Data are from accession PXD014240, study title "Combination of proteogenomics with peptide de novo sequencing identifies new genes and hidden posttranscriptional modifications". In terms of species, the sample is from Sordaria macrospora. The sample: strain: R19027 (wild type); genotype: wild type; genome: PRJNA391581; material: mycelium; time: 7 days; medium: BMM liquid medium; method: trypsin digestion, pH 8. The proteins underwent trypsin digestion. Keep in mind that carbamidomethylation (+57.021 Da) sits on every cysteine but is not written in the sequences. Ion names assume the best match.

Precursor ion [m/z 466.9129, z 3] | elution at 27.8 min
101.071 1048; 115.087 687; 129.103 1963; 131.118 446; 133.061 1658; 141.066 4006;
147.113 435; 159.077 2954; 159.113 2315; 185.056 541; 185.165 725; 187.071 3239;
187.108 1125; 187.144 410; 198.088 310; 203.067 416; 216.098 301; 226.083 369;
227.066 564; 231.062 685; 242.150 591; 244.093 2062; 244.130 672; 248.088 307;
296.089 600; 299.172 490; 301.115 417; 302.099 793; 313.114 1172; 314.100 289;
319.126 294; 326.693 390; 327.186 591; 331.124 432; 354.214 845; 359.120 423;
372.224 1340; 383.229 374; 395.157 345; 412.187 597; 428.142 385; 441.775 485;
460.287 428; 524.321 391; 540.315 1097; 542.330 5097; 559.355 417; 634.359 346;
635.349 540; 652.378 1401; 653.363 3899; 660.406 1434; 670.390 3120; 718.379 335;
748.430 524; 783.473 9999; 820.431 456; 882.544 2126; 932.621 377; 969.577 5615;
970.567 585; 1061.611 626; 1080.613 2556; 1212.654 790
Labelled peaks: y1 147.113; y2 244.130; y3 372.224; y5 542.330; y6 670.390; y7 783.473; y8 882.544; y8(2+) 441.775; y9 969.577; y11 1212.654; b2 187.071; b3 302.099; y1-H2O 129.103; y3-H2O 354.214; y5-H2O 524.321; y6-H2O 652.378; y6-NH3 653.363; y6-H2O(2+) 326.693; y6-NH3(2+) 327.186; y10-NH3 1080.613; y10-H2O(2+) 540.315; a2 159.077; int(SV-CO) 159.113; int(SV) 187.108; int(QS-H2O) 198.088; int(DD-CO) 203.067; int(QS) 216.098; int(DD) 231.062; int(IQ) 242.150; int(DQ) 244.093; int(IQG) 299.172; int(DQS-H2O) 313.114; int(DQS) 331.124; int(DDQ) 359.120; Q immonium 101.071
Best candidate: ADDQSVIQGLKD(-18.01)K
Confidence: probable
Chemical formula: C59H99N17O22 | Share of listed intensity explained: 76% | Bonds covered: 10 of 12 | Protein: 5-oxoprolinase (SMACR_03136, A0A8S8ZXX1) | Stretches of unproven order: A1-D2, G9-L10